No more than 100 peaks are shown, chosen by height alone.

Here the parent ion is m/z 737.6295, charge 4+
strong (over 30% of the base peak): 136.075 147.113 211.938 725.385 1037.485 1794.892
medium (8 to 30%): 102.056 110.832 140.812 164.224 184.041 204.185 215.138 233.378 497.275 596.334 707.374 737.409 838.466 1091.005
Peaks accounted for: 136.075 is immonium Y; 1794.892 is y15; 725.385 is b7; 147.113 is y1; 707.374 is b7-H2O; 596.334 is b6; 838.466 is b8; 497.275 is b5; 102.056 is immonium E
Interpretation: QGTPLVEIVSEPDIRTPEEAYAYLEK (weak)
Observed mass: 2946.489 Da

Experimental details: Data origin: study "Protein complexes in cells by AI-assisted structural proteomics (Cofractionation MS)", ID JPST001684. The origin of the sample is Bacillus subtilis subsp. subtilis str. 168. The study maps protein–protein interactions in Bacillus subtilis by combining in-cell crosslinking MS, co-fractionation MS and AlphaFold-Multimer structure prediction. In this co-fractionation dataset, lysates of cells crosslinked in vivo with DSSO and of untreated cells (three replicates each) were separated by size exclusion chromatography and fractions analysed by label-free LC-MS/MS to compare co-elution profiles. Recorded for this sample: strain: 168. Proteins were digested with trypsin. The instrument was Q Exactive.